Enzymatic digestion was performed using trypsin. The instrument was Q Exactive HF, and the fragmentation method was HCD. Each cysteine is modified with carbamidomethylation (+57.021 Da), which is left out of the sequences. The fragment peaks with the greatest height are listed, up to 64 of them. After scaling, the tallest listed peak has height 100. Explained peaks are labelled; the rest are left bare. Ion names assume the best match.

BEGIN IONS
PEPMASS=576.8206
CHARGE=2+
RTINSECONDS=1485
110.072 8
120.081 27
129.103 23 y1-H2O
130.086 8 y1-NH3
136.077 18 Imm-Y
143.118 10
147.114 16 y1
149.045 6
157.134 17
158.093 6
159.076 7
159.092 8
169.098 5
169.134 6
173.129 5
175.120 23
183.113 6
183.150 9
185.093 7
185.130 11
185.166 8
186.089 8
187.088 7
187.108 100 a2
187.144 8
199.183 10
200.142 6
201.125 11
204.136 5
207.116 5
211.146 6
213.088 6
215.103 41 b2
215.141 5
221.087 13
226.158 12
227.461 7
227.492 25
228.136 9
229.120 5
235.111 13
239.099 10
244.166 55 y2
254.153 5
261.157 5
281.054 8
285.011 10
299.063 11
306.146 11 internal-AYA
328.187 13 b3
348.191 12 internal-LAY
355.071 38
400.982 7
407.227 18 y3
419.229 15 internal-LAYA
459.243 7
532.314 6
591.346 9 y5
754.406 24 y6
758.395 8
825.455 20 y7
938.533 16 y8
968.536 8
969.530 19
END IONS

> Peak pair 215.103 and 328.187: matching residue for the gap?
For a gap of 113.084, the match is leucine or isoleucine (L/I), with residue mass 113.084.

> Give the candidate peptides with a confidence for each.
DVLAYALYPK (0.99)

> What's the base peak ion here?
m/z 187.108 represents a2, namely the first 2 residues (DV), charge 1+, minus CO.

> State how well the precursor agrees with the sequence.
By calculation the m/z is 576.8186, which means an error of +3.5 ppm.

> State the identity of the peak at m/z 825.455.
Ion: y7. m/z: 825.455. Corresponds to the last 7 residues (AYALYPK), charge 1+.

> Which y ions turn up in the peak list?
y1, y2, y3, y5, y6, y7 and y8.